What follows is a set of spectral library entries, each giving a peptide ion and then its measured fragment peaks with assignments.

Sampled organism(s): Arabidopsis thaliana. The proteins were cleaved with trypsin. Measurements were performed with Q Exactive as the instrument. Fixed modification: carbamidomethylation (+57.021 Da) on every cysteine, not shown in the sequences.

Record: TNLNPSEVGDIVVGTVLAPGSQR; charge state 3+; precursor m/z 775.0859
(443.231 116) b4
(544.293 698) y5
(585.252 125) internal-PSEVGD
(590.900 64)
(615.324 359) y6
(676.952 64)
(728.406 999) y7
(740.389 95)
(756.348 98) b7
(797.409 79)
(827.479 92) y8
(928.518 116) y9
(967.523 75) y10-H2O
(985.549 526) y10
(990.510 80)
(1027.466 267) b10
(1066.604 174) y11-H2O
(1084.619 144) y11
(1118.654 113)
(1140.555 129) b11
(1239.607 225) b12
How sure: 0.99